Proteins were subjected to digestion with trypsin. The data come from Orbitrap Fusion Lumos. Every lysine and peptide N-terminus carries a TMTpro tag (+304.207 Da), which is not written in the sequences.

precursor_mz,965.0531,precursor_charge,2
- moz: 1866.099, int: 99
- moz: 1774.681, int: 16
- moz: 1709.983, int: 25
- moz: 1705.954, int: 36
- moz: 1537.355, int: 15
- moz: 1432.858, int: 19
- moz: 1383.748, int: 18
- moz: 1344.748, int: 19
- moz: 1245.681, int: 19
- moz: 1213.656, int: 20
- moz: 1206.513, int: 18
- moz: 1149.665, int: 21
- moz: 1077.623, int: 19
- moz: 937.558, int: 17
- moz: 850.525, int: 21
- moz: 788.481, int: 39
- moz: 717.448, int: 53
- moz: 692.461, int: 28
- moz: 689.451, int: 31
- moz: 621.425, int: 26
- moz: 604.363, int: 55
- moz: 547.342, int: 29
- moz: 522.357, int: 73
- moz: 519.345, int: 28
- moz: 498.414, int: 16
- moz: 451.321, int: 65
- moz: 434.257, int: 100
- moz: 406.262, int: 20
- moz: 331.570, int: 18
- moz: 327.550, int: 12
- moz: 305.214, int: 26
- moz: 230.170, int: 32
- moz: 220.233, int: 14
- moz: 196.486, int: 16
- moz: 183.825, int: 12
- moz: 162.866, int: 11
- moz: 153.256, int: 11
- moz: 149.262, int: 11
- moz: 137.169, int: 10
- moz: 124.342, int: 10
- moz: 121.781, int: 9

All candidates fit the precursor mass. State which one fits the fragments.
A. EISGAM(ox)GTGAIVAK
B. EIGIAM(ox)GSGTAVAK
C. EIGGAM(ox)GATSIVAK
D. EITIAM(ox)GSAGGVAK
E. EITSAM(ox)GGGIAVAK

EIGIAM(ox)GSGTAVAK, choice B.

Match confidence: firm
Fragment ions:
| m/z | ion |
|---|---|
| 305.214 | whole tag |
| 406.262 | a1 |
| 434.257 | b1 |
| 451.321 | y1 |
| 519.345 | a2 |
| 522.357 | y2 |
| 547.342 | b2 |
| 604.363 | b3 |
| 621.425 | y3 |
| 689.451 | a4 |
| 692.461 | y4 |
| 717.448 | b4 |
| 788.481 | b5 |
| 850.525 | y6 |
| 937.558 | y7 |
| 1077.623 | y9-64 |